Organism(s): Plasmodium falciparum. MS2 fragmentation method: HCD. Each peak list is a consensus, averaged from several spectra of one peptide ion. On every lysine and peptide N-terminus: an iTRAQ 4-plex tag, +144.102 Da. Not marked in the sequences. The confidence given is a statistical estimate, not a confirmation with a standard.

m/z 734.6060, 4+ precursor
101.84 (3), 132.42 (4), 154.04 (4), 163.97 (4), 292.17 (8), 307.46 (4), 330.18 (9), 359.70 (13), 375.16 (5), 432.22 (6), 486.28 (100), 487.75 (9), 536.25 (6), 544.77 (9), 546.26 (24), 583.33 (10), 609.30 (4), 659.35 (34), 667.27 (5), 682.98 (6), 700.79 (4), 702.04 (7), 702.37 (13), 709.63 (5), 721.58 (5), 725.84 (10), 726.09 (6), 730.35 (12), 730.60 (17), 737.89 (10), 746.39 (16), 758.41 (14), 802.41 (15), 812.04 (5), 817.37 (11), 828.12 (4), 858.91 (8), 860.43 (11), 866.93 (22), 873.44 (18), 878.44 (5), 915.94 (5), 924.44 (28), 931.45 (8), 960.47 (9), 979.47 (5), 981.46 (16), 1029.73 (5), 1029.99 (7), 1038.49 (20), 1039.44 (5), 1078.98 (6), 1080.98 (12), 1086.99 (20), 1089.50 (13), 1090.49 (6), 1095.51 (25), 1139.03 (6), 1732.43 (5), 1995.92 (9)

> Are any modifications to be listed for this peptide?
None.

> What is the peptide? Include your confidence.
NLNPYNNNDEEKQNSDVLNQER (0.99)

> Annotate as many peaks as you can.
330.18 y(5) 2+
375.16 NPY internal
432.22 y(3)
486.28 b(3)
546.26 y(4)
583.33 b(4)
659.35 y(5)
730.35 precursor-NH3 4+
730.60 precursor-NH3 4+ iso1
737.89 y(11) 2+
746.39 b(5)
758.41 y(6)
802.41 y(12) 2+
817.37 y(19) 3+
858.91 b(12)-NH3 2+
860.43 b(6)
866.93 y(13) 2+
873.44 y(7)
915.94 y(14)-NH3 2+
924.44 y(14) 2+
931.45 b(13) 2+
960.47 y(8)
979.47 b(14)-H2O 2+
981.46 y(15) 2+
1038.49 y(16) 2+
1080.98 b(16)-NH3 2+
1086.99 y(17)-NH3 2+
1089.50 b(16) 2+
1095.51 y(17) 2+
1139.03 b(17) 2+

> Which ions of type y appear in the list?
y3, y4, y5, y6, y7, y8, y11, y12, y13, y14, y15, y16, y17 and y19.